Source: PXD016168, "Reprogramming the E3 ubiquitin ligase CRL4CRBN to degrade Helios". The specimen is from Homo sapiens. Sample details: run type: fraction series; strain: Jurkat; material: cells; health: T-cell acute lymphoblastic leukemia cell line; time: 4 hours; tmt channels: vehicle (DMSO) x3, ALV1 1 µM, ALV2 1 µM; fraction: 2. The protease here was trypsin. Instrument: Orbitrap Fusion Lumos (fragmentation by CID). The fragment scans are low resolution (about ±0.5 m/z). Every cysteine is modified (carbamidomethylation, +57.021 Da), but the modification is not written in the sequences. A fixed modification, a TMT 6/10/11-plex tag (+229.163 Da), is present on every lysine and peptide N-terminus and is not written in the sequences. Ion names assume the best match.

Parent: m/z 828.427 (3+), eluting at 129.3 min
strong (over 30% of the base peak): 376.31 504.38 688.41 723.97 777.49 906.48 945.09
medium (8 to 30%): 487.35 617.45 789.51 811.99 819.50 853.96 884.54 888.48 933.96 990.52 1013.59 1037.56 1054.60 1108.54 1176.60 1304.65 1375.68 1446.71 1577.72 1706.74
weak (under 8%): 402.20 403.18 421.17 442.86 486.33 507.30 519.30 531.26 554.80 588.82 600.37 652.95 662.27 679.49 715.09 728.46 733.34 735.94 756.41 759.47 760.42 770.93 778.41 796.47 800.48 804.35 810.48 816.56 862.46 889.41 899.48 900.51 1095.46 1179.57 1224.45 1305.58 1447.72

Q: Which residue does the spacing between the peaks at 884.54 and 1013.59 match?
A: The separation is 129.05, consistent with glutamate (E) at residue mass 129.04.

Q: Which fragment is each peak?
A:
ion	m/z
y1	376.31
y2	504.38
y3	617.45
y4	777.49
y5	906.48
y6	1037.56
y6++	519.30
y7	1108.54
y7++	554.80
y8	1179.57
y10++	735.94
y11++	800.48
b3	600.37
b4	728.46
b6	884.54
b7	1013.59
b8	1176.60
b8++	588.82
b9	1304.65
b9++	652.95
b10	1375.68
b10++	688.41
b11	1446.71
b11++	723.97
b12	1577.72
b12++	789.51
b13	1706.74
b13++	853.96
b15++	990.52
b16++	1054.60
y2-H2O	486.33
y2-NH3	487.35
y4-H2O	759.47
y4-NH3	760.42
y5-H2O	888.48
b10-H2O++	679.49
y4 iso1	778.41
y5-H2O iso1	889.41
b9 iso1	1305.58
b11 iso1	1447.72

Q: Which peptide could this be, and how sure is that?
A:
#1 IQEQGVEYQAAMECLQK 0.99